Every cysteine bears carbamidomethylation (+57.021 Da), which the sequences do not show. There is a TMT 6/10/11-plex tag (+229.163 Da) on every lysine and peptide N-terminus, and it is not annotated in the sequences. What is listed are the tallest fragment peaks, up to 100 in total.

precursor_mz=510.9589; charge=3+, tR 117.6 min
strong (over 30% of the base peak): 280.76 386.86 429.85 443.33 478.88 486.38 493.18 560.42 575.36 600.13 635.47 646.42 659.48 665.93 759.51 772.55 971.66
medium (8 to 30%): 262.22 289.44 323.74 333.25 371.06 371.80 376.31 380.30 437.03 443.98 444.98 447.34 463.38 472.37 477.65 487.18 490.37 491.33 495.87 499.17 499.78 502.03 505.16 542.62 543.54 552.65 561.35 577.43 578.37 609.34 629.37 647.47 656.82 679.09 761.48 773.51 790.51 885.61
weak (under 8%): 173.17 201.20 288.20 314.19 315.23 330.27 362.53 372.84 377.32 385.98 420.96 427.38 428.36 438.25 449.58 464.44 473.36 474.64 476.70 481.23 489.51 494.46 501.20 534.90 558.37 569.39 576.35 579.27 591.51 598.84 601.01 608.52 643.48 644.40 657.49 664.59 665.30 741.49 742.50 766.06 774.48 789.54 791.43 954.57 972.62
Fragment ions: 262.22 [y2]; 333.25 [y3]; 447.34 [y4]; 575.36 [y5]; 646.42 [y6]; 323.74 [y6 2+]; 759.51 [y7]; 380.30 [y7 2+]; 437.03 [y8 2+]; 659.48 [b4]; 772.55 [b5]; 885.61 [b6]; 443.33 [b6 2+]; 478.88 [b7 2+]; 600.13 [b9 2+]; 635.47 [b10 2+]; 679.09 [b11 2+]; 558.37 [y5-NH3]; 629.37 [y6-NH3]; 741.49 [y7-H2O]; 505.16 [parent-H2O 3+]; 576.35 [y5 13C]; 647.47 [y6 13C]; 773.51 [b5 13C]
Proposed sequence: LAMNILAQNASR
Estimated confidence: very strong
Also possible: -
Modifications: only the fixed ones; Precursor error: -0.1 ppm; Share of listed intensity explained: 38%; Backbone bonds with an ion: 8 of 11; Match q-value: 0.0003; From protein: 1-phosphatidylinositol 4,5-bisphosphate phosphodiesterase beta-3 (PLCB3, Q01970); Residues: 138-149; Protein's organism: Homo sapiens; Observed mass: 1529.855 Da; Order not shown by the fragments: L1-N4

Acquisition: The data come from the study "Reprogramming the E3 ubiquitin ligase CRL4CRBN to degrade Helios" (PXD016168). The biological material was derived from Homo sapiens. Conditions of this sample: run type: fraction series; strain: Jurkat; material: cells; health: T-cell acute lymphoblastic leukemia cell line; time: 4 hours; tmt channels: vehicle (DMSO) x3, ALV1 1 µM, ALV2 1 µM; fraction: 18. Enzyme used for proteolysis: trypsin. For these measurements the instrument was Orbitrap Fusion Lumos and fragmentation was done by CID. Fragment tolerance: 0.5 m/z.